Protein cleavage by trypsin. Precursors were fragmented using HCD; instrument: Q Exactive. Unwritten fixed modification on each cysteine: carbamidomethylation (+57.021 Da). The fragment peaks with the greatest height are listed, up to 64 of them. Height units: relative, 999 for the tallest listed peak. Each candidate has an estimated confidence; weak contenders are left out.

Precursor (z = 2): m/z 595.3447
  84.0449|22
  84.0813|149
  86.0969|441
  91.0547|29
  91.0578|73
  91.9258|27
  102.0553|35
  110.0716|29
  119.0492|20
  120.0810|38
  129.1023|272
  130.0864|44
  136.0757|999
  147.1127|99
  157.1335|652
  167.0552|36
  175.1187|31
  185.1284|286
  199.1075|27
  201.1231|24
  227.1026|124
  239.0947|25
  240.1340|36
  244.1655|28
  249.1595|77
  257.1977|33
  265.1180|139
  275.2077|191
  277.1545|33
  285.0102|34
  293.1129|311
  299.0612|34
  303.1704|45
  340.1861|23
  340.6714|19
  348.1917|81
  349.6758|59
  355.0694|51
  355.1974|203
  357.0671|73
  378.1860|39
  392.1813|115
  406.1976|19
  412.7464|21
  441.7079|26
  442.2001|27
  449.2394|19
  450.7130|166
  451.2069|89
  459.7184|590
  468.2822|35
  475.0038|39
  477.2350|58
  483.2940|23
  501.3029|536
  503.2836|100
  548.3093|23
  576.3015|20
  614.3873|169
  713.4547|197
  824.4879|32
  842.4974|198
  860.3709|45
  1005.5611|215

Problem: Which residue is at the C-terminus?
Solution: Lysine [K].

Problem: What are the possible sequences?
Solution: ALYEVLPEKK
Probability: 0.99

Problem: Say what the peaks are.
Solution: {"147.1127": "y1", "275.2077": "y2", "501.3029": "y4", "614.3873": "y5", "713.4547": "y6", "842.4974": "y7", "1005.5611": "y8", "503.2836": "y8(2+)", "185.1284": "b2", "348.1917": "b3", "477.2350": "b4", "576.3015": "b5", "129.1023": "y1-H2O", "130.0864": "y1-NH3", "257.1977": "y2-H2O", "483.2940": "y4-H2O", "824.4879": "y7-H2O", "412.7464": "y7-H2O(2+)", "157.1335": "a2", "449.2394": "a4", "548.3093": "a5", "199.1075": "internal PE-CO", "227.1026": "internal PE", "249.1595": "internal LY-CO", "265.1180": "internal YE-CO", "277.1545": "internal LY", "293.1129": "internal YE", "340.1861": "internal LPE", "355.1974": "internal PEK", "392.1813": "internal YEV", "406.1976": "internal LYE", "468.2822": "internal LPEK", "84.0449": "immonium E-H2O", "84.0813": "immonium K-NH3", "86.0969": "immonium L/I", "102.0553": "immonium E", "136.0757": "immonium Y"}

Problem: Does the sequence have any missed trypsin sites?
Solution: Yes, 1; the enzyme did not cut after K9.